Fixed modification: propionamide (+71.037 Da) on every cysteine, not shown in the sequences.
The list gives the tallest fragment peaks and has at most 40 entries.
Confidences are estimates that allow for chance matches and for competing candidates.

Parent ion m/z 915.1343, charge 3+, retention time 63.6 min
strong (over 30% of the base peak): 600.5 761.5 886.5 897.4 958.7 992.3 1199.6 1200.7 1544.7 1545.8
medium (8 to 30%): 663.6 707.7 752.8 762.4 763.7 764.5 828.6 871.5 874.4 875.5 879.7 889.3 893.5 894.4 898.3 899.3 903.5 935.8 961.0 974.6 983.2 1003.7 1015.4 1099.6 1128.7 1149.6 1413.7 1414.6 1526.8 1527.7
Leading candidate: GISLGSAEISAGETASIPVEIPSSSVER (prob. 0.90)
Calculated mass: 2742.3923 Da
Mass error: -4.1 ppm
Intensity explained: 69%
Bond coverage: 7 of 27
Residues the ladder does not order: G1-E8, S10-A11, G12-I17, P18-V19, P22-R28
Fragment ions:
y7: 761.5
y8: 874.4
y9: 1003.7
y11: 1199.6
y11++: 600.5
y17++: 879.7
y19++: 958.7
y20++: 1015.4
b9: 828.6
b17: 1544.7
b20++: 935.8
b21++: 992.3
b16-H2O: 1413.7
b16-H2O++: 707.7
b17-H2O: 1526.8
b21-H2O++: 983.2
y7 isotope: 762.4
y8 isotope: 875.5
y11 isotope: 1200.7
b16-H2O isotope: 1414.6
b17-H2O isotope: 1527.7
b17 isotope: 1545.8

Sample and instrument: Experimental condition: run type: fraction series; organism: Methanosaeta and Candidatus Velamenicoccus archaeovorus (enrichment culture); material: cells; medium: methanogenic medium with limonene as carbon source; fraction: gel slice 02. The protease here was trypsin. MS2 spectra: CID, acquired on LTQ Orbitrap Velos. MS2 resolution: low (0.5 m/z tolerance).